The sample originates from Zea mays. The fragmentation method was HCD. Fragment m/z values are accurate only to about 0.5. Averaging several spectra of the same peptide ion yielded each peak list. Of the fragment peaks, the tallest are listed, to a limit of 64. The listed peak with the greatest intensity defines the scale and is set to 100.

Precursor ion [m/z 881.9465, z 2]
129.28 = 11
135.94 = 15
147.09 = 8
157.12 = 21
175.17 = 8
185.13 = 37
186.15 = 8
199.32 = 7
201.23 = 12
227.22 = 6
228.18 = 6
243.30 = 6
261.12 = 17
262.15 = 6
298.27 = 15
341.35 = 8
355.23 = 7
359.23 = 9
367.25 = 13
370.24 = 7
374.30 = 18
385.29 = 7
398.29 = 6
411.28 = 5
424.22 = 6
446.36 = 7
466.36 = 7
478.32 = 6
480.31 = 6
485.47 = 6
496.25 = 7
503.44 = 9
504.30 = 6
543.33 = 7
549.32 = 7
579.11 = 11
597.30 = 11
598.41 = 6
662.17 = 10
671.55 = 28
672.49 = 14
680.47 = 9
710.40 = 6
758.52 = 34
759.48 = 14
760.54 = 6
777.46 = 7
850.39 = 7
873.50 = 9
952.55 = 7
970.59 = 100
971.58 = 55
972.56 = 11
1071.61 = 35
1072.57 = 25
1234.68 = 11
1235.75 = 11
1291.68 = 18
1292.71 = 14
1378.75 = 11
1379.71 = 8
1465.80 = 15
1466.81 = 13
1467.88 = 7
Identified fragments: 147.09 -> y1 +K, 261.12 -> y3 +GG, 374.30 -> y4 +L, 503.44 -> y5 +E, 671.55 -> y7 +PA, 758.52 -> y8 +S, 873.50 -> y9 +D, 970.59 -> y10 +P, 1071.61 -> y11 +T, 1234.68 -> y12 +Y, 1291.68 -> y13 +G, 1378.75 -> y14 +S, 1465.80 -> y15 +S, 185.13 -> b2 +AL, 298.27 -> b3 +I, 385.29 -> b4 +S, 243.30 -> y3-H2O, 485.47 -> y5-H2O, 952.55 -> y10-H2O, 367.25 -> b4-H2O, 157.12 -> a2, 672.49 -> y7+i, 759.48 -> y8+i, 971.58 -> y10+i, 1072.57 -> y11+i, 1292.71 -> y13+i, 1379.71 -> y14+i, 1466.81 -> y15+i
Best hit: ALISSGYTPDSPAELGGK
Reliability: 0.99
Mods: none | Chemical formula: C77H123N19O28 | Explained intensity: 67% | Residues whose order the peaks leave open: A1-L2, P12-A13